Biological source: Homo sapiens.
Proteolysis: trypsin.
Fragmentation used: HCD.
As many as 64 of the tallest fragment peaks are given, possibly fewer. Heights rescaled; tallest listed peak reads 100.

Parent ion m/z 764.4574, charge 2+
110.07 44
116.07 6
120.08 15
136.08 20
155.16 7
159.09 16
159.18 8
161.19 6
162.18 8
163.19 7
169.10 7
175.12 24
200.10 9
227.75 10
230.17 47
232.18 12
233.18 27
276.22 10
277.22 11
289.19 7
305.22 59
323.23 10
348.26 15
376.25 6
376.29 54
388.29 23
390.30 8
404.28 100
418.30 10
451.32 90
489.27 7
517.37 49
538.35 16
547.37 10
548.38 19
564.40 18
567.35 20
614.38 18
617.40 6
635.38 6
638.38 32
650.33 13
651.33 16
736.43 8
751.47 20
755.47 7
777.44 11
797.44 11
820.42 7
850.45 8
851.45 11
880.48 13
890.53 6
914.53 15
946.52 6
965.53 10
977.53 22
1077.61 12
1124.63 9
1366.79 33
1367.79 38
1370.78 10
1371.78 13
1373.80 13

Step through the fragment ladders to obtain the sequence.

For precursor m/z 764.4574 and charge 2+: neutral mass 1526.900 Da.

Stepping through the y ions from the C-terminus, beginning from water plus a proton (19.018):
y1 451.32: +432.30 = K(+304.21)
y2 614.38: +163.06 = Y
y3 777.44: +163.06 = Y
y4 890.53: +113.09 = L/I
y6 1124.63: +234.10 = a gap, perhaps A + Y, or F + S, or H + P
What remains between the final y ion and the whole peptide (MH+)? 403.28 = V with the terminal +304.21

b ladder, starting at 1.007 for a proton, read from the N-terminus:
b1 404.28: +403.27 = V with the terminal +304.21
b2 567.35: +163.07 = Y
b3 638.38: +71.03 = A
b4 751.47: +113.09 = L/I
b5 914.53: +163.06 = Y
MH+ less water exceeds the last b ion by 595.37, corresponding to a gap, perhaps K(+304.21) + Y

Match = (tmtpro)-VYALYYK(tmtpro), mass (calc.) = 1526.899 Da. Caveat: nothing in these steps tells L from I.

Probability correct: 99%
Assigned peaks: y1+ at 451.32 | y2+ at 614.38 | y3+ at 777.44 | y4+ at 890.53 | y6+ at 1124.63 | b1+ at 404.28 | b2+ at 567.35 | b3+ at 638.38 | b4+ at 751.47 | b5+ at 914.53 | a1+ at 376.29 | imm. Y at 136.08 | cleaved tag at 305.22